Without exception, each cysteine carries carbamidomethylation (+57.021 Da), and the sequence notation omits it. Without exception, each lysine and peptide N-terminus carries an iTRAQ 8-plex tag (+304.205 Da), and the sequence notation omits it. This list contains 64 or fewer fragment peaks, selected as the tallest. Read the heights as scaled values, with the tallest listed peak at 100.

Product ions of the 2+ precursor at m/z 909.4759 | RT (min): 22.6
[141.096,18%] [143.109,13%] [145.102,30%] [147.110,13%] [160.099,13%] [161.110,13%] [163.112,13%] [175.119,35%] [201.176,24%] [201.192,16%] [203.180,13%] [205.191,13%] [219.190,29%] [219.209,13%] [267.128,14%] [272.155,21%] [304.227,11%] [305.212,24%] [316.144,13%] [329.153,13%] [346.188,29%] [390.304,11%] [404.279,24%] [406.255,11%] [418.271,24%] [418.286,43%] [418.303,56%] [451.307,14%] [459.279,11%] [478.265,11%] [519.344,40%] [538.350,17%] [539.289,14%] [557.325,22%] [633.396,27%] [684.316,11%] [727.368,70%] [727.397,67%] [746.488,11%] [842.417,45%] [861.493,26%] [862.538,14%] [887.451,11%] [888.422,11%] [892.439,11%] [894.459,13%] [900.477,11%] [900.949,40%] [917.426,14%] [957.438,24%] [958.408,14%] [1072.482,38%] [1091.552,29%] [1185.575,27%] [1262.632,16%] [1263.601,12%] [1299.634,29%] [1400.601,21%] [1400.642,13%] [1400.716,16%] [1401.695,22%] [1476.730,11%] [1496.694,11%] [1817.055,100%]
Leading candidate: LTNLDDDGNPLGNR
Probability: 0.99
Modified residues: only the fixed ones | Molecular formula: C68[13C]7H124N23[15N]O28 | Calculated mass: 1816.9222 Da | Mass error: +8.3 ppm | Cleavages seen: 11 of 13 | Residues whose order the peaks leave open: G8-N9, G12-N13
Annotation: y7 (727.397), b1 (418.303), y8 (842.417), p-NH3²⁺ (900.949), b2 (519.344), y10 (1072.482), y1 (175.119), y3 (346.188), b7 (1091.552), y11 (1185.575), b3 (633.396), b5 (861.493), tag ion (305.212), y9 (957.438), b9 (1262.632), y5-NH3 (539.289), y13 (1400.642), y3-NH3 (329.153), a1 (390.304), b4 (746.488), p-H2O²⁺ (900.477), y4 (459.279)

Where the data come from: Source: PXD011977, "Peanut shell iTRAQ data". The biological material was derived from Arachis hypogaea. Sample conditions: run type: fraction series; material: shell; extract: high-pH reversed-phase peptide fraction; itraq channels: mixed treatment conditions. The proteins were cleaved with trypsin. MS used: TripleTOF 5600.